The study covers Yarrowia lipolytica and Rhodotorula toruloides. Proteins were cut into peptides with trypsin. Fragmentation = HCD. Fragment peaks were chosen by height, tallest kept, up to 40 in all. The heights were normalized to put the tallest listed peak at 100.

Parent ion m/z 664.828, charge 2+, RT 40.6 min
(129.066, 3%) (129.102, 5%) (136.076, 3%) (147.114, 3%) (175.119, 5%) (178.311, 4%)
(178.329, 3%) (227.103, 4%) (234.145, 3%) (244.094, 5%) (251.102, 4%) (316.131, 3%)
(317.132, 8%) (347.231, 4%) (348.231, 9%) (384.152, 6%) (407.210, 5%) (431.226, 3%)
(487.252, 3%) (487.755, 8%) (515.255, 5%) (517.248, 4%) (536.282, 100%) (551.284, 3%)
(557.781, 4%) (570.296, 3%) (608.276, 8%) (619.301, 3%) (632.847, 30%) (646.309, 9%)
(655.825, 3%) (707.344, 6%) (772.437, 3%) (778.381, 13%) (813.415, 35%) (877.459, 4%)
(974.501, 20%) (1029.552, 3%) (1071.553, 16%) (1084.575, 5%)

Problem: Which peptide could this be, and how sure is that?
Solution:
* AGEPPVAVSMNEK, probability 99%

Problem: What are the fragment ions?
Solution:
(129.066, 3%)[b2] (129.102, 5%)[y1-H2O] (136.076, 3%)[none] (147.114, 3%)[y1] (175.119, 5%)[none] (178.311, 4%)[none]
(178.329, 3%)[none] (227.103, 4%)[int(EP)] (234.145, 3%)[none] (244.094, 5%)[int(NE)] (251.102, 4%)[none] (316.131, 3%)[none]
(317.132, 8%)[none] (347.231, 4%)[none] (348.231, 9%)[none] (384.152, 6%)[none] (407.210, 5%)[none] (431.226, 3%)[none]
(487.252, 3%)[none] (487.755, 8%)[y9++] (515.255, 5%)[none] (517.248, 4%)[none] (536.282, 100%)[y10++] (551.284, 3%)[b6]
(557.781, 4%)[none] (570.296, 3%)[none] (608.276, 8%)[y5] (619.301, 3%)[none] (632.847, 30%)[none] (646.309, 9%)[none]
(655.825, 3%)[precursor-H2O++] (707.344, 6%)[y6] (772.437, 3%)[none] (778.381, 13%)[y7] (813.415, 35%)[none] (877.459, 4%)[y8]
(974.501, 20%)[y9] (1029.552, 3%)[none] (1071.553, 16%)[y10] (1084.575, 5%)[none]

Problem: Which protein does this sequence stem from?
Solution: BY PROTMAP: gi|342319468|gb|EGU11416.1| Anaphase promoting complex subunit 1 [Rhodotorula glutinis ATCC 204091] (FGENESH: predicted gene_13.71, A0A0K3CPK3, Rhodotorula toruloides), residues 455 to 467; number of other genes with the same peptide: 2.

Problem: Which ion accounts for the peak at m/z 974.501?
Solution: m/z 974.501 is labelled y9, which refers to the last 9 residues (PVAVSMNEK), charge 1+.